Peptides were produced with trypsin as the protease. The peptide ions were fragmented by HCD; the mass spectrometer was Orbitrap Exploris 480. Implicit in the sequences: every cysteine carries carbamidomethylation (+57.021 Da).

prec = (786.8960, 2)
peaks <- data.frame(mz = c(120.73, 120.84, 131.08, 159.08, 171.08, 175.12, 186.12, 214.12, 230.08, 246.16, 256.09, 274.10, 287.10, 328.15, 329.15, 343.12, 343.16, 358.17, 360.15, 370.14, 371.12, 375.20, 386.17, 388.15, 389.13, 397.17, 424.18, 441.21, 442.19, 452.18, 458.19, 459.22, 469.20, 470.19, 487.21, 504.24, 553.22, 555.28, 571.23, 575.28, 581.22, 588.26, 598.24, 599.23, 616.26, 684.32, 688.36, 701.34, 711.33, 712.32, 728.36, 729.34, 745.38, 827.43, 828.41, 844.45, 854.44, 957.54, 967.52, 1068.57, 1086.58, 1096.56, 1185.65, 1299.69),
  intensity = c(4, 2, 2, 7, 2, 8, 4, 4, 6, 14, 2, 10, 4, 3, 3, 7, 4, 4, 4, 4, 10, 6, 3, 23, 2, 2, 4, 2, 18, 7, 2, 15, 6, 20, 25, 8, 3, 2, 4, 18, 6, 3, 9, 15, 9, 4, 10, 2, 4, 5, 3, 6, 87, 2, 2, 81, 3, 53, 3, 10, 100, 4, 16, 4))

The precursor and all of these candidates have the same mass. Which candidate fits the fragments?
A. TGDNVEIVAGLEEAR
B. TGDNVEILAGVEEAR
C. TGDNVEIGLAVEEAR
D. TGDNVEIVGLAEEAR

D: TGDNVEIVGLAEEAR.

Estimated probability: 0.99
Peaks accounted for:
ion	m/z
y(1)	175.12
y(2)	246.16
y(3)	375.20
y(4)	504.24
y(5)	575.28
y(6)	688.36
y(7)	745.38
y(8)	844.45
y(9)	957.54
y(10)	1086.58
y(11)	1185.65
y(12)	1299.69
b(2)	159.08
b(3)	274.10
b(4)	388.15
b(5)	487.21
b(6)	616.26
b(7)	729.34
b(8)	828.41
y(3)-NH3	358.17
y(7)-NH3	728.36
y(8)-NH3	827.43
y(10)-H2O	1068.57
b(3)-H2O	256.09
b(4)-H2O	370.14
b(4)-NH3	371.12
b(5)-H2O	469.20
b(5)-NH3	470.19
b(6)-H2O	598.24
b(6)-NH3	599.23
b(7)-H2O	711.33
b(7)-NH3	712.32
a(2)	131.08
a(4)	360.15
a(5)	459.22
a(6)	588.26
a(7)	701.34
internal-NV-CO	186.12
internal-NV	214.12
internal-DN	230.08
internal-GDN	287.10
internal-DNV	329.15
internal-NVE	343.16
internal-GDNV	386.17
internal-DNVE	458.19